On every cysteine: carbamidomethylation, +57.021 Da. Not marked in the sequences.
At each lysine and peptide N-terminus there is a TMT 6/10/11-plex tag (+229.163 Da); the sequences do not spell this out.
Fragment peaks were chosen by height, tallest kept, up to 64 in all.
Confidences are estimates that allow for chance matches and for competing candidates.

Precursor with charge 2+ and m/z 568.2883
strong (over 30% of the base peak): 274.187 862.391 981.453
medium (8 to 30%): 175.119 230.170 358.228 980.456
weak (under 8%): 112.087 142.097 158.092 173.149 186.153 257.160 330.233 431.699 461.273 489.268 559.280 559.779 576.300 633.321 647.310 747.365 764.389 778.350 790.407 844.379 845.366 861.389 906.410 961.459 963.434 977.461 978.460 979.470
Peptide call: QMSGNDVR
Confidence: 99%
Mods: only the fixed ones
Formula: C42[13C]4H79N14[15N]O16S
Mass error: -3.0 ppm
Share of listed intensity explained: 80%
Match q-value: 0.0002
Measured neutral mass: 1134.562 Da
What each peak is: 112.09: imm R-NH3; 158.09: y1-NH3; 175.12: y1; 230.17: whole tag; 257.16: y2-NH3; 274.19: y2; 330.23: a1; 358.23: b1; 461.27: a2; 489.27: b2; 559.28: precursor-H2O^2; 559.78: precursor-NH3^2; 576.30: b3; 633.32: b4; 647.31: y6; 747.37: b5; 778.35: y7; 844.38: b6-H2O; 845.37: b6-NH3; 862.39: b6; 961.46: b7

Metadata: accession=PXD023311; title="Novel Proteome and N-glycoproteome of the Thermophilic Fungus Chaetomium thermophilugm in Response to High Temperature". Derived from Thermochaetoides thermophila. Conditions of this sample: strain: CGMCC 3.17990; material: mycelium; medium: CCM medium; time: 3 days growth; temperature: 30, 50 and 55 °C mixed in one TMT set; fraction: 10. The digest was prepared with trypsin. Run on Q Exactive Plus, fragmented with HCD.